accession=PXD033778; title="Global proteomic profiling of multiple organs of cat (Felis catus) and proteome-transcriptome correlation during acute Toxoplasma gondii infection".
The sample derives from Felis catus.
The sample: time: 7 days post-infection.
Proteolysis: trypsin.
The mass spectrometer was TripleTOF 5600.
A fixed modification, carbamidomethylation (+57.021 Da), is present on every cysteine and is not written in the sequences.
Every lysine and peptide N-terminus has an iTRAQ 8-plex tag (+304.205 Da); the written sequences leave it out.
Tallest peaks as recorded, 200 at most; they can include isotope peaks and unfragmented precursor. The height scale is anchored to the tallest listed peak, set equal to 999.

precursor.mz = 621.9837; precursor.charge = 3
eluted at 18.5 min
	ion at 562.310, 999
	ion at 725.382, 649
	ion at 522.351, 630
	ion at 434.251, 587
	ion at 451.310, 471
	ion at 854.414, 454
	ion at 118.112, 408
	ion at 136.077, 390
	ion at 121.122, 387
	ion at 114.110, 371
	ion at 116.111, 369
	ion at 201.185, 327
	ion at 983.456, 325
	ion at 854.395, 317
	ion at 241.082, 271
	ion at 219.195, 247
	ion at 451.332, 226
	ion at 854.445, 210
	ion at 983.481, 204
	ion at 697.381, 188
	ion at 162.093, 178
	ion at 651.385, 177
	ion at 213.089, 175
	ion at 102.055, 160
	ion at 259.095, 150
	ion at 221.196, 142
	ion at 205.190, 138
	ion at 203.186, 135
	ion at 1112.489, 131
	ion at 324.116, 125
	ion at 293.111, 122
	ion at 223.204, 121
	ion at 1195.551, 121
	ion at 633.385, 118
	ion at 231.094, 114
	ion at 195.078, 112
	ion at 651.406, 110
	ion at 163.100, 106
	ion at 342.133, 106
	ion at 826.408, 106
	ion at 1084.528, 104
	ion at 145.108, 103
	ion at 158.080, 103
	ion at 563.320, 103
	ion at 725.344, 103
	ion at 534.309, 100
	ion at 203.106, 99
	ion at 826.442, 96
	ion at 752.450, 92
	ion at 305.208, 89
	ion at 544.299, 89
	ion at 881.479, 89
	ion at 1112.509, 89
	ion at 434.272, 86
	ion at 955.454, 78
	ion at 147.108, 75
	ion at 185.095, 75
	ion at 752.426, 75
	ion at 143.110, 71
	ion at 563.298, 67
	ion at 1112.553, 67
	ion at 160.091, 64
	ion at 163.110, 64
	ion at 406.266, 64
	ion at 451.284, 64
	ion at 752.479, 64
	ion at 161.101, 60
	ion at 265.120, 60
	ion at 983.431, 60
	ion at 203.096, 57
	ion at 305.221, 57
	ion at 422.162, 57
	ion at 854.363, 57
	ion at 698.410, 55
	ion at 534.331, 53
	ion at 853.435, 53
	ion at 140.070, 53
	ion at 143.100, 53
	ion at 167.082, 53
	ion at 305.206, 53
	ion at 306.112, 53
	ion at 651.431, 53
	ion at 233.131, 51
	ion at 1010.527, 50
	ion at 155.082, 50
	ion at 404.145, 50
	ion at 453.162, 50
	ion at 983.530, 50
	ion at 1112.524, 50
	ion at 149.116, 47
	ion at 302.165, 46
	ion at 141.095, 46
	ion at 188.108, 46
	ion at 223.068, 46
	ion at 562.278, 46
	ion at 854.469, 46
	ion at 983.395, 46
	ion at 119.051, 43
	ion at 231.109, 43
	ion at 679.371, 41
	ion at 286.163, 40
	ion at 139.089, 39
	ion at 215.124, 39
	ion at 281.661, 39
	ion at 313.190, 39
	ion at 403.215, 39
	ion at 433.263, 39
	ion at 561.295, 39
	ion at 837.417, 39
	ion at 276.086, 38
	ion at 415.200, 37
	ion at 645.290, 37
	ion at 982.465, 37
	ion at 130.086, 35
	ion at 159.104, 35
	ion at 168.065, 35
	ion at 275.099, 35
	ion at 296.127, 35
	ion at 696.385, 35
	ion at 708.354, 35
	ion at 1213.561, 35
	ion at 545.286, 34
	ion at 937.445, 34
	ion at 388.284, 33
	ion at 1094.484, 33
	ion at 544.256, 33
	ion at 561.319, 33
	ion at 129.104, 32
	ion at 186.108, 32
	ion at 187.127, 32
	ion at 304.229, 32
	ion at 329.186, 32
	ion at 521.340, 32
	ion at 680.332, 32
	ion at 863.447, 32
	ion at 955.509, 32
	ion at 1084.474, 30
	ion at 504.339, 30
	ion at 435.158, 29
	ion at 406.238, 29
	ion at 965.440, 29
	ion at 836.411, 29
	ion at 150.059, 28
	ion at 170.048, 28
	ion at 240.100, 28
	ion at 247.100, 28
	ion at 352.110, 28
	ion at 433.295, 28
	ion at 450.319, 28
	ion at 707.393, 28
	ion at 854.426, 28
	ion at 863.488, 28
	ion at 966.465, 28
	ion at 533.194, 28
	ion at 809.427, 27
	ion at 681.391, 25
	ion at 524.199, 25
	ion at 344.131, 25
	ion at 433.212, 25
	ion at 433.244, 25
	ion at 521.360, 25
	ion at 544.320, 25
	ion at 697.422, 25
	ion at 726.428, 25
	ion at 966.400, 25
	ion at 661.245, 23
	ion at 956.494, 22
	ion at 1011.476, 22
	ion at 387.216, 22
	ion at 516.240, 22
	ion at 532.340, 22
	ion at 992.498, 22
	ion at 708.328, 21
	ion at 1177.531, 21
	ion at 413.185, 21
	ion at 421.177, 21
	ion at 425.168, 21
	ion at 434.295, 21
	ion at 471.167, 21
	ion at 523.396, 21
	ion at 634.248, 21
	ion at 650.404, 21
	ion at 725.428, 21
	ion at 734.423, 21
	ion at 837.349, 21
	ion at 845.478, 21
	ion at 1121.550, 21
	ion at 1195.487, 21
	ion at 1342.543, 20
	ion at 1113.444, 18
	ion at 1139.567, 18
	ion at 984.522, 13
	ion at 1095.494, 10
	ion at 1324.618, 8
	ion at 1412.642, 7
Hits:
  EQYEEETEAK 0.99
Modifications: only the fixed ones
Error: -3.6 ppm
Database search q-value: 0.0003
Protein match: Myosin-7 (MYH7, A0ABI7YM36)
Position in protein: 1345-1354
Species: Felis catus
Precursor neutral mass: 1862.929 Da
Order not fixed by the main ion series: none
Fragment matches: 102.055 [imm E], 114.110 [reporter], 116.111 [reporter], 118.112 [reporter], 121.122 [reporter], 136.077 [imm Y], 231.094 [ET internal], 275.099 [YE-H2O internal], 293.111 [YE internal], 406.266 [a1], 434.251 [b1], 451.310 [y1], 504.339 [y2-H2O], 522.351 [y2], 534.309 [a2], 544.299 [b2-H2O], 545.286 [b2-NH3], 562.310 [b2], 633.385 [y3-H2O], 651.406 [y3], 697.381 [a3], 708.354 [b3-NH3], 725.382 [b3], 734.423 [y4-H2O], 752.450 [y4], 836.411 [b4-H2O], 854.414 [b4], 863.488 [y5-H2O], 881.479 [y5], 965.440 [b5-H2O], 983.456 [b5], 992.498 [y6-H2O], 1010.527 [y6], 1094.484 [b6-H2O], 1095.494 [b6-H2O isotope], 1112.509 [b6], 1121.550 [y7-H2O], 1139.567 [y7], 1195.551 [b7-H2O], 1213.561 [b7]